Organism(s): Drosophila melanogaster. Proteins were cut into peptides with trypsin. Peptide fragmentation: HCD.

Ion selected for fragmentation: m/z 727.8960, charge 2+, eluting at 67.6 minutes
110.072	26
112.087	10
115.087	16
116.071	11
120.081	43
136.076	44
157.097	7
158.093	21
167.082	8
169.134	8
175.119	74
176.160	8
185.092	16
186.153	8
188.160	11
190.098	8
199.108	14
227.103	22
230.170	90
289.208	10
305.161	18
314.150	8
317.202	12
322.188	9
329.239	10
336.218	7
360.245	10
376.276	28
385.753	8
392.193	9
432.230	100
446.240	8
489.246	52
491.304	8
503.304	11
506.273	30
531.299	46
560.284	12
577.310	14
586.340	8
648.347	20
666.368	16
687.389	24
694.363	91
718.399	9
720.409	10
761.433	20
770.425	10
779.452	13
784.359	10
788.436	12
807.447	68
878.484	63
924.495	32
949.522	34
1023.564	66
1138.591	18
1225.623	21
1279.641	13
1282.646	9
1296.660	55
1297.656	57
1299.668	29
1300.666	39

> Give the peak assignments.
ion	m/z
y1 +R	175.119
y2 +F	322.188
y4 +PS	506.273
y5 +A	577.310
y6 +A	648.347
y7 +L	761.433
y8 +Y	924.495
y9 +V	1023.564
y10 +D	1138.591
b1 +[TMT6plex]-S	317.202
b2 +D	432.230
b3 +V	531.299
b4 +Y	694.363
b5 +L	807.447
b6 +A	878.484
b7 +A	949.522
y1-NH3	158.093
y2-NH3	305.161
y3-NH3	392.193
y4-NH3	489.246
y5-NH3	560.284
a1	289.208
a3	503.304
a4	666.368
a5	779.452
internal-PS-CO	157.097
internal-PS-H2O	167.082
internal-PS	185.092
imm(R-NH3)	112.087
imm(F)	120.081
imm(Y)	136.076
tag ion	230.170

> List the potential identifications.
[TMT6plex]-SDVYLAAPSFR (0.99)

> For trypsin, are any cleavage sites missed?
The peptide contains none.

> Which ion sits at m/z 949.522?
That peak, m/z 949.522, is b7: the first 7 residues (SDVYLAA), charge 1+.

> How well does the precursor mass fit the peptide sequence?
Since the calculated m/z is 727.8957, the error works out to +0.4 ppm.